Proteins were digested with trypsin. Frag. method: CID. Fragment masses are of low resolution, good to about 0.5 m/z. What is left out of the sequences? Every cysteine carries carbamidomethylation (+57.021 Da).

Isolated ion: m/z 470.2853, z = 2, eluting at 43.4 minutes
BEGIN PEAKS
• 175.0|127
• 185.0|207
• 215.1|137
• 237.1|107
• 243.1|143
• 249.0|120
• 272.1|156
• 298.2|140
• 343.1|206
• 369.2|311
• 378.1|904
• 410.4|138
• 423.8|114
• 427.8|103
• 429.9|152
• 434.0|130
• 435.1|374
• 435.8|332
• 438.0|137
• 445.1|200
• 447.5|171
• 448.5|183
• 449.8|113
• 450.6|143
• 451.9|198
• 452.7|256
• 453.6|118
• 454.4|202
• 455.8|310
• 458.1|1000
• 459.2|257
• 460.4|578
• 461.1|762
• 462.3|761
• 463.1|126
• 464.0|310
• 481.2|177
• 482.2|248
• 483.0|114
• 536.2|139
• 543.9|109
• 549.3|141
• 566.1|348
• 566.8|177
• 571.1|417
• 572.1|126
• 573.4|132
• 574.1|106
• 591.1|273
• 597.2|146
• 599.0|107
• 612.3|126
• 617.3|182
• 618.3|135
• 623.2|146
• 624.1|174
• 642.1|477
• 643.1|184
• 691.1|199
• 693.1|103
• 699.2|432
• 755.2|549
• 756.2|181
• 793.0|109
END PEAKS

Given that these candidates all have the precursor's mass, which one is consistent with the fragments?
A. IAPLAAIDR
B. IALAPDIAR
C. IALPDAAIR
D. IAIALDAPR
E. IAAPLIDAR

Answer: D (IAIALDAPR). The number of matched b and y ions is 4 for A, 8 for B, 7 for C, 13 for D and 5 for E.

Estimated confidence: 99%
Ion assignments: [(175.0, "y1"), (185.0, "b2"), (272.1, "y2"), (298.2, "b3"), (343.1, "y3"), (369.2, "b4"), (378.1, "y7²⁺"), (458.1, "y4"), (459.2, "y4 13C"), (461.1, "parent-H2O²⁺"), (482.2, "b5"), (571.1, "y5"), (572.1, "y5 13C"), (597.2, "b6"), (642.1, "y6"), (643.1, "y6 13C"), (755.2, "y7"), (756.2, "y7 13C")]